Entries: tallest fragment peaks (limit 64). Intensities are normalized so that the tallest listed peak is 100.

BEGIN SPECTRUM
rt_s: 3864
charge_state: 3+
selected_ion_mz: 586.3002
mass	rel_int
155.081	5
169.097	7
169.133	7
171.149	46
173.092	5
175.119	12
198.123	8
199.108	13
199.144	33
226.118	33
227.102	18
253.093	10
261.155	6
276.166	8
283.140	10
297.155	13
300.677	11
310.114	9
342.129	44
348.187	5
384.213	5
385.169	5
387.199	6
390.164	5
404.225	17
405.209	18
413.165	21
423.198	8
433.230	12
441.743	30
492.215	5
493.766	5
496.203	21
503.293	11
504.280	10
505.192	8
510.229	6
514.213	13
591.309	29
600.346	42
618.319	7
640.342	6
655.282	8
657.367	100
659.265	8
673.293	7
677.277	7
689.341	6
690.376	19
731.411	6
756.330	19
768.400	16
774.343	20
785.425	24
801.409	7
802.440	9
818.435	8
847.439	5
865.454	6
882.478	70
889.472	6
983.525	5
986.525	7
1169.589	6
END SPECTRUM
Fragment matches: 175.119: y1 +R | 276.166: y2 +T | 404.225: y3 +Q | 503.293: y4 +V | 600.346: y5 +P | 300.677: y5^2+ | 657.367: y6 +G | 785.425: y7 +Q | 882.478: y8 +P | 441.743: y8^2+ | 983.525: y9 +T | 1169.589: y11 +DA | 199.144: b2 +VV | 387.199: y3-NH3 | 640.342: y6-NH3 | 768.400: y7-NH3 | 384.213: y7-H2O^2+ | 865.454: y8-NH3 | 433.230: y8-NH3^2+ | 689.341: y13-H2O^2+ | 171.149: a2 | 155.081: internal GP | 173.092: internal AT | 198.123: internal PQ-CO | 199.108: internal TP | 226.118: internal PQ | 227.102: internal PE | 283.140: internal PQG | 342.129: internal PED | 385.169: internal DATP | 390.164: internal YPE | 413.165: internal PEDA | 505.192: internal YPED | 514.213: internal PEDAT
Assignment: VVYPEDATPQGPVQTR
Reliability: 99%
Alternatives: none in contention
Formula: C77H121N21O26 | Backbone bonds with an ion: 11 of 15 | From protein: Lipoprotein, putative (SPO2166, Q5LRG2) | Observed mass: 1755.879 Da | Residues whose order the peaks leave open: Y3-E5, D6-A7
Probably co-isolated: DHGLSYTPAQVSVGSGGK/3 at m/z 587.29, with 253.093: b2 | 261.155: y3 | 310.114: b3 | 348.187: y4 | 405.209: y5 | 423.198: b4 | 504.280: y6 | 510.229: b5 | 591.309: y7 | 673.293: b6 | 690.376: y8 | 774.343: b7 | 818.435: y9 | 889.472: y10 | 986.525: y11

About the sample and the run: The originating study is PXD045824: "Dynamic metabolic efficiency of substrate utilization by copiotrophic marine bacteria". The study covers Alteromonas macleodii and Ruegeria pomeroyi DSS-3. Experimental condition: strain: DSS-3; material: cells; medium: acetate. The digesting enzyme was trypsin. Instrument of acquisition: Orbitrap Fusion.